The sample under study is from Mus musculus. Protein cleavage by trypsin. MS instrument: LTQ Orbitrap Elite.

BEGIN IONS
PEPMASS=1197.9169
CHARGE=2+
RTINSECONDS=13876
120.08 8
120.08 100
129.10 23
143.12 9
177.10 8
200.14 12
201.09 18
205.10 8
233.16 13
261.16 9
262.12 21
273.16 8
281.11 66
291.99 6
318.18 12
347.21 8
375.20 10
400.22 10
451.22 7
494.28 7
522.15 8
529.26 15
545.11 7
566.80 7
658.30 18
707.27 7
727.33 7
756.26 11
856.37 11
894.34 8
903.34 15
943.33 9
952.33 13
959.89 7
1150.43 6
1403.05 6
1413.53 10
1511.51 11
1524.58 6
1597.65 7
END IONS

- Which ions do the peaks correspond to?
  - imm. F, 120.08
- y2, 281.11
- int. GFG, 262.12
- b2, 201.09
- b6, 658.30
- b5, 529.26
- b17-H3PO4++, 952.33
- int. LF-CO, 233.16
- int. AK, 200.14
- int. FGL, 318.18
- b13-H3PO4++, 756.26
- b13-H3PO4, 1511.51
- b8-H3PO4, 856.37
- int. GFGL, 375.20
- b4, 400.22
- int. LF, 261.16
- int. GF-CO, 177.10
- int. GF, 205.10
- b7-H3PO4, 727.33
- y4, 451.22

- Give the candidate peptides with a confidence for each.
  AEAKEES[Phospho]EES[Phospho]DEDMGFGLFD
How sure: near certain, 99%